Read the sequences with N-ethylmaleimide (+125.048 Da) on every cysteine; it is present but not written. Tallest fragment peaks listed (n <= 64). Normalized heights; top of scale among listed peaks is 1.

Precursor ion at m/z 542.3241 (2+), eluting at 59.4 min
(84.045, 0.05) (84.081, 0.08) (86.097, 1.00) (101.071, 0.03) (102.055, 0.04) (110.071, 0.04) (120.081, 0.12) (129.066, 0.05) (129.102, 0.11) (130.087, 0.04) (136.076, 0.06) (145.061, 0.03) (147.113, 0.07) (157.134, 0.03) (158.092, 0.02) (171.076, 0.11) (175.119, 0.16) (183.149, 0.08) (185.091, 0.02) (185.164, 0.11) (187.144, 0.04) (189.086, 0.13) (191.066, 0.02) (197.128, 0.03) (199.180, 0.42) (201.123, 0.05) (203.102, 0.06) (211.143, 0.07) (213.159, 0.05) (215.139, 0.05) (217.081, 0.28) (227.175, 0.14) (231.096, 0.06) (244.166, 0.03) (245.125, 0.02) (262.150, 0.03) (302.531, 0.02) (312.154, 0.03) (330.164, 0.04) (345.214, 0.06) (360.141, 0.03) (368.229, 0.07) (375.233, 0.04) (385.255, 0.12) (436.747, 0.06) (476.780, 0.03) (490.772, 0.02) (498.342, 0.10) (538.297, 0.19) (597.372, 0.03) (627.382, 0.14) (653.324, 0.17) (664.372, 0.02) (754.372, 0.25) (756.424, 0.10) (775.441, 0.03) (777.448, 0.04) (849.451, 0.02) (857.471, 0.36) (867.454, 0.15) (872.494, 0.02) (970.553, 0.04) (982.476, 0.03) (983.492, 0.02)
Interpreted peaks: 84.05 [imm E-H2O], 86.10 [imm L/I], 102.06 [imm E], 158.09 [y1-NH3], 175.12 [y1], 183.15 [int. LP-CO], 187.14 [int. LT-CO], 197.13 [int. LT-H2O], 199.18 [a2], 203.10 [int. TE-CO], 211.14 [int. LP], 215.14 [int. LT], 227.18 [b2], 231.10 [int. TE], 360.14 [int. TEE], 368.23 [y3-NH3], 385.26 [y3], 476.78 [y8-H2O++], 498.34 [y4], 627.38 [y5], 756.42 [y6], 857.47 [y7], 970.55 [y8]
Matches:
#1 LLTEELPLR [very high]
Chemical formula: C49H86N12O15; Error: +0.1 ppm; Explained intensity: 54%; Bonds covered: 7 of 8; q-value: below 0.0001; Source protein: Dystrophin (Dmd, P11530); Order taken from the database: P7-L8
Apparently also in the isolation window: TDLTDYLSR [z=2] - 217.08 [b2], 262.15 [y2], 330.16 [b3], 375.23 [y3], 538.30 [y4], 653.32 [y5], 754.37 [y6], 867.45 [y7], 982.48 [y8]

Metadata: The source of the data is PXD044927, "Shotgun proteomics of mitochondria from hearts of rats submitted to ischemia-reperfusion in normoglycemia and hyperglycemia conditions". The sample derives from Rattus norvegicus. Conditions of this sample: material: cardiac mitochondria; treatment: ex vivo ischemia-reperfusion; medium: hyperglycemic Krebs-Henseleit buffer. The proteins underwent trypsin digestion. Measured on Q Exactive HF.